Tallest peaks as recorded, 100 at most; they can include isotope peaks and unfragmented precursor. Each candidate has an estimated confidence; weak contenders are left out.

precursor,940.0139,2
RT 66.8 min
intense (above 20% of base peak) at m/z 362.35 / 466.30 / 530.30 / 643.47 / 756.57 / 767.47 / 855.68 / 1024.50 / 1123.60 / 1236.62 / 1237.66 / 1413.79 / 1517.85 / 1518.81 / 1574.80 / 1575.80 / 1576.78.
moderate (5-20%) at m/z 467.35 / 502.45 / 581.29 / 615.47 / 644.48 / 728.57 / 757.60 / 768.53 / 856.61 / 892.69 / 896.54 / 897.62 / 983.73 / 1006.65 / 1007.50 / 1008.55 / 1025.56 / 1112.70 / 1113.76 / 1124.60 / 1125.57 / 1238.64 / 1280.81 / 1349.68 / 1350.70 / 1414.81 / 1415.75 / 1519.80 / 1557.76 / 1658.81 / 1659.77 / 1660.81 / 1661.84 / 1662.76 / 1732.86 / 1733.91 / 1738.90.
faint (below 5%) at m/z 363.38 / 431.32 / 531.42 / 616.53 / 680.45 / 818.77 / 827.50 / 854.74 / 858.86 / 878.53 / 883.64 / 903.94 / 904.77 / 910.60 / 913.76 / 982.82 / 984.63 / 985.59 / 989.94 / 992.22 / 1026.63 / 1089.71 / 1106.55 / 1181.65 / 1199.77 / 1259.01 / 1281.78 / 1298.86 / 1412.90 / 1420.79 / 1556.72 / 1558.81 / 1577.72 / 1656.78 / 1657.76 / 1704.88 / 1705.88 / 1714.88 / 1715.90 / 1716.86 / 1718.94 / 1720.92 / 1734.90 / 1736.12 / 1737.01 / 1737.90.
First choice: (itraq8)-GPALLVQESVDYQR
ID confidence: near certain
Elemental formula: C76[13C]7H135N22[15N]O26 | Monoisotopic mass: 1878.0154 Da | Intensity explained: 61% | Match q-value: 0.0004 | Protein: A-kinase anchor protein SPHKAP (Sphkap, P0C6C0) | Position in protein: 1342-1355 | Neutral mass: 1878.013 Da | Order not shown by the fragments: Y12-Q13
Identified fragments: 466.30 = y3+, 581.29 = y4+, 680.45 = y5+, 767.47 = y6+, 896.54 = y7+, 1024.50 = y8+, 1123.60 = y9+, 1236.62 = y10+, 1349.68 = y11+, 1420.79 = y12+, 1517.85 = y13+, 362.35 = b1+, 530.30 = b3+, 643.47 = b4+, 756.57 = b5+, 855.68 = b6+, 983.73 = b7+, 1112.70 = b8+, 1199.77 = b9+, 1298.86 = b10+, 1413.79 = b11+, 1704.88 = b13+, 878.53 = y7-H2O+, 1007.50 = y8-NH3+, 1106.55 = y9-NH3+, 1181.65 = b9-H2O+, 1280.81 = b10-H2O+, 431.32 = a2+, 502.45 = a3+, 615.47 = a4+, 728.57 = a5+, 363.38 = b1+ isotope, 467.35 = y3+ isotope, 531.42 = b3+ isotope, 644.48 = b4+ isotope, 757.60 = b5+ isotope, 768.53 = y6+ isotope, 856.61 = b6+ isotope, 897.62 = y7+ isotope, 984.63 = b7+ isotope, 1008.55 = y8-NH3+ isotope, 1025.56 = y8+ isotope, 1113.76 = b8+ isotope, 1124.60 = y9+ isotope, 1237.66 = y10+ isotope, 1350.70 = y11+ isotope, 1414.81 = b11+ isotope, 1518.81 = y13+ isotope

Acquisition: The sample material stems from Rattus rattus. Experimental condition: material: INS-1E insulinoma cells; strain: INS-1E. Protease used: trypsin. Instrument: LTQ Orbitrap Velos (fragmentation by CID). Fragment tolerance: 0.5 m/z.